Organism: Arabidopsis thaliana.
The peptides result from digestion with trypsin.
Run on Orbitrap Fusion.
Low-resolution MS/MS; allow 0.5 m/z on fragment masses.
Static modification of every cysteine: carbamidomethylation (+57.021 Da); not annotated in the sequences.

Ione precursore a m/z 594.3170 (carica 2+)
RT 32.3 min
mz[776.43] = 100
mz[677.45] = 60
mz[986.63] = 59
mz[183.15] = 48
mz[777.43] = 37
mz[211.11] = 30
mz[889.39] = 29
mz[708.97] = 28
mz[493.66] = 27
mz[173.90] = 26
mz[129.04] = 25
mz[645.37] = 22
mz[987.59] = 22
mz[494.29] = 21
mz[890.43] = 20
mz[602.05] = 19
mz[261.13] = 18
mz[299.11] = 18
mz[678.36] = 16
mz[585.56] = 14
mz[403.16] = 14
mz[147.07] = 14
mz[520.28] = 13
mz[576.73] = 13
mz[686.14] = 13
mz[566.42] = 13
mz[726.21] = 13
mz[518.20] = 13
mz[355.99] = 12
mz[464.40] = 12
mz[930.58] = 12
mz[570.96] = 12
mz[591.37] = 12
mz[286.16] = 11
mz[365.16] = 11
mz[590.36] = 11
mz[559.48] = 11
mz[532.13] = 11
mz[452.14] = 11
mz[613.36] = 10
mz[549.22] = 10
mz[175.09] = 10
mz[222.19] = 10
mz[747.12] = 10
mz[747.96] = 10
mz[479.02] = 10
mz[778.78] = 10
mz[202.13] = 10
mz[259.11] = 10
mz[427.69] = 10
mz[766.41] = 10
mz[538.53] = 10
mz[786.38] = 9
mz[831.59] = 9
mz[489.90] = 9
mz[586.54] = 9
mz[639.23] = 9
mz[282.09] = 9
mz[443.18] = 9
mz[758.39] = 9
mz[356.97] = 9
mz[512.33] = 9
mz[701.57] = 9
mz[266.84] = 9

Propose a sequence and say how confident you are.
NSPIVSSEINK - 0.99

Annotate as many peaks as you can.
129.04 = y1-18; 147.07 = y1; 202.13 = b2; 261.13 = y2; 282.09 = b3-17; 299.11 = b3; 585.56 = precursor-18^2; 590.36 = y5; 677.45 = y6; 678.36 = y6 isotope; 758.39 = y7-18; 776.43 = y7; 777.43 = y7 isotope; 889.39 = y8; 890.43 = y8 isotope; 986.63 = y9; 987.59 = y9 isotope

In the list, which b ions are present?
b2 and b3.

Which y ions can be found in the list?
y1, y2, y5, y6, y7, y8 and y9.

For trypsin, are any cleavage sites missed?
No missed sites.

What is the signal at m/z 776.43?
m/z 776.43 represents y7, namely the last 7 residues (VSSEINK), charge 1+.